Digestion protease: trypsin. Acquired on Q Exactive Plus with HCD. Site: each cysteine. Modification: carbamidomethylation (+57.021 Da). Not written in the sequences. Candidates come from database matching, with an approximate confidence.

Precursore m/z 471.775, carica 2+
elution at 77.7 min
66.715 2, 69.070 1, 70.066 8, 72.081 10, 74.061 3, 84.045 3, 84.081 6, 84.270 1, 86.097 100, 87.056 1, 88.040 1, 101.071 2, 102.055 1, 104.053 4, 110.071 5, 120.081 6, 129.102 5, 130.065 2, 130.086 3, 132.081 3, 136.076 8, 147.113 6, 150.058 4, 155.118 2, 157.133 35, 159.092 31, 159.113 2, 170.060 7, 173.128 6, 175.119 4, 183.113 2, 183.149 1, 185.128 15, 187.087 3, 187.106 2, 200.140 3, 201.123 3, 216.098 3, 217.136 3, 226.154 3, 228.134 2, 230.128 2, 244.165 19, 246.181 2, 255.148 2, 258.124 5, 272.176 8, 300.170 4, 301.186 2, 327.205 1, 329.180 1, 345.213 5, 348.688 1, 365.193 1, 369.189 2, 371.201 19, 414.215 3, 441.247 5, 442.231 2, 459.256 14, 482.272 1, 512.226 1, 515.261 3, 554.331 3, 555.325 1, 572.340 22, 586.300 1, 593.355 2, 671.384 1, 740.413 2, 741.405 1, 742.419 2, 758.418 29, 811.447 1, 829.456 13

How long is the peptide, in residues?
Number of residues: 8.

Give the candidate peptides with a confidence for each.
#1 LAWINTPK (almost certain)

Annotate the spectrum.
86.097 (imm. L/I), 157.133 (a2+), 159.092 (imm. W), 758.418 (y6+), 572.340 (y5+), 244.165 (y2+), 185.128 (b2+), 459.256 (y4+), 829.456 (y7+), 272.176 (internal WI-CO), 70.066 (imm. P), 147.113 (y1+), 84.081 (imm. K-NH3), 129.102 (y1-H2O+), 345.213 (y3+), 258.124 (internal AW), 441.247 (y4-H2O+), 300.170 (internal WI), 130.086 (y1-NH3+), 74.061 (imm. T), 216.098 (internal NT), 226.154 (y2-H2O+), 200.140 (internal IN-CO), 515.261 (internal WINT), 554.331 (y5-H2O+), 414.215 (internal WIN), 442.231 (y4-NH3+), 228.134 (internal IN), 740.413 (y6-H2O+), 230.128 (y4++), 329.180 (internal INT), 811.447 (y7-H2O+), 87.056 (imm. N), 327.205 (y3-H2O+)